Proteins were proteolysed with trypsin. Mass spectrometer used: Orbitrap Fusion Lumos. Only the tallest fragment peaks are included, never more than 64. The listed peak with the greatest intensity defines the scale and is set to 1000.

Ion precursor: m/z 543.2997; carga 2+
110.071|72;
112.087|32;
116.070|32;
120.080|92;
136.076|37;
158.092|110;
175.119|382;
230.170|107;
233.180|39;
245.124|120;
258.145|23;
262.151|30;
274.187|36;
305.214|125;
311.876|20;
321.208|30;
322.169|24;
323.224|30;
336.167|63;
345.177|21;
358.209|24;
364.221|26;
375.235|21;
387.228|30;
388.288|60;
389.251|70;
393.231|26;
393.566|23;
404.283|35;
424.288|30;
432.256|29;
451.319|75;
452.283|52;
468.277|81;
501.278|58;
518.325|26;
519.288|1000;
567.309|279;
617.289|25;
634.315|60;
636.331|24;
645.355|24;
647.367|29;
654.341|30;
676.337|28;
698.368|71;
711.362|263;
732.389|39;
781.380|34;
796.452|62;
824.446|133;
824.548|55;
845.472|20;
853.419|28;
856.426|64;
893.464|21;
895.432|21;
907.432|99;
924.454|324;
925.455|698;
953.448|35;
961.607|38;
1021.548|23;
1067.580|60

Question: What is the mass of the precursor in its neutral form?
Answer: Taking the proton mass 1.00728 off the m/z and then multiplying by 2 gives 1084.585 Da.

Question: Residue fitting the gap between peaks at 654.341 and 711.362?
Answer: It works out to 57.021, which fits glycine (G) (residue mass 57.021).

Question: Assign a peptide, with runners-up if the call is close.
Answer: (tmtpro)-FDSGLSR
Reliability: almost certain, 99%

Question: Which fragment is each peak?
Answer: 112.087 = immonium R-NH3 | 120.080 = immonium F | 158.092 = y1-NH3 | 175.119 = y1 | 245.124 = y2-NH3 | 258.145 = int(SGL) | 262.151 = y2 | 305.214 = intact tag | 345.177 = int(SGLS) | 358.209 = y3-NH3 | 375.235 = y3 | 424.288 = a1 | 432.256 = y4 | 452.283 = b1 | 501.278 = y5-H2O | 519.288 = y5 | 567.309 = b2 | 617.289 = y6-NH3 | 634.315 = y6 | 636.331 = b3-H2O | 654.341 = b3 | 711.362 = b4 | 796.452 = a5 | 824.446 = b5 | 893.464 = b6-H2O

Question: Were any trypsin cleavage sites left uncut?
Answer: Count: 0.